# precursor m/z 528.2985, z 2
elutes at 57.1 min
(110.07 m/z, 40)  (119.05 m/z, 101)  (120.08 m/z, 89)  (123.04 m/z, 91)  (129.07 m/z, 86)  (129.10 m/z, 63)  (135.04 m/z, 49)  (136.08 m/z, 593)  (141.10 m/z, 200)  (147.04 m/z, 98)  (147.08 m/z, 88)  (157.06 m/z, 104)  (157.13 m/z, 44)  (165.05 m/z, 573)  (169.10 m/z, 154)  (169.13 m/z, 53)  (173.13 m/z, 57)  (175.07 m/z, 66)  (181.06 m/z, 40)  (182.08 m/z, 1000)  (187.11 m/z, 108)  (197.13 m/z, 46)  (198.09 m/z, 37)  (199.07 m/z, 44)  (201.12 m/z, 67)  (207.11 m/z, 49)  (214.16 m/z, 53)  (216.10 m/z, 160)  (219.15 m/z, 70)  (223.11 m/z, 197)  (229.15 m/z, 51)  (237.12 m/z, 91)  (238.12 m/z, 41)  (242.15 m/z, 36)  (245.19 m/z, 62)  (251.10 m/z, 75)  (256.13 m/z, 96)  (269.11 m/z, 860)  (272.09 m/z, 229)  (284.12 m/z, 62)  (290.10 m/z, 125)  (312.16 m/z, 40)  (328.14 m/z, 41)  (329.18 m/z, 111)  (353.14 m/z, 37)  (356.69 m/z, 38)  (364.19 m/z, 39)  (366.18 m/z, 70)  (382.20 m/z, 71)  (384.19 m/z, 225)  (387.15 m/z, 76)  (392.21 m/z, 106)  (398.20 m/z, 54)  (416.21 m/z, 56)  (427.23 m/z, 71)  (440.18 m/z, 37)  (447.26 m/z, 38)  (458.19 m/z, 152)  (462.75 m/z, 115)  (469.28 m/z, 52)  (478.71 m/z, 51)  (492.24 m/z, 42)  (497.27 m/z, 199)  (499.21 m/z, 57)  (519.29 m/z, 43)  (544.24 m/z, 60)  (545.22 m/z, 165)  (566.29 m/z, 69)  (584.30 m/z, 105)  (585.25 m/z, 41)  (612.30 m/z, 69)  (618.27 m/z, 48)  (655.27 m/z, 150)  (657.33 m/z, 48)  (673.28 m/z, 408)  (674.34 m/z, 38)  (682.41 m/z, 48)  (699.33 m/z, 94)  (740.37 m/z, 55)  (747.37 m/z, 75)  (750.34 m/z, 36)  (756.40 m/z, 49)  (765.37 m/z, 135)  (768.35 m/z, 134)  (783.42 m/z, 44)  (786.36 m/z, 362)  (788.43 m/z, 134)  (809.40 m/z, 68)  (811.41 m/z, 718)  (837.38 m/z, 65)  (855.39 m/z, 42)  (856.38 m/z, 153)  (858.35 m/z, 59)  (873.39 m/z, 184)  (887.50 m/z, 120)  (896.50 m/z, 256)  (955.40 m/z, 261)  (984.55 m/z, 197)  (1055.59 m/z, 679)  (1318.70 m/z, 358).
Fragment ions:
| m/z | ion |
|---|---|
| 245.19 | y2 |
| 497.27 | y4 |
| 788.43 | y6 |
| 887.50 | y7 |
| 984.55 | y8 |
| 169.10 | b2 |
| 674.34 | b6 |
| 811.41 | b7 |
| 462.75 | b8²⁺ |
| 657.33 | b6-NH3 |
| 141.10 | a2 |
| 783.42 | a7 |
| 519.29 | precursor-H2O²⁺ |
| 1055.59 | precursor |
| 110.07 | immonium H |
| 136.08 | immonium Y |
Top hit: APVKYDHIL (confidence 99%)
Mods: none
Monoisotopic mass: 1054.5811 Da
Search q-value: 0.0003
Probably mixed in: SSDPASQLSY (2+, m/z 527.74): b2 175.07, y1 182.08, y2 269.11, b3 290.10, y3 382.20, b4 387.15, b5 458.19, b6 545.22, b7 673.28, y7 765.37, b8 786.36, b9 873.39

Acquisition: Sample origin: Homo sapiens. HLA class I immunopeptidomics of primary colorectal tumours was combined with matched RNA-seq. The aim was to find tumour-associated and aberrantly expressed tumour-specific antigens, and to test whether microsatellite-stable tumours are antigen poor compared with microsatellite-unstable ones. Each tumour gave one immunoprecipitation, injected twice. The sample: material: primary tumor tissue (rectum); clinical group: rectum adenocarcinoma; extract: HLA class I peptides (W6/32 immunoprecipitation). The analysis was done without digesting the sample with a protease. Recorded on Orbitrap Ascend.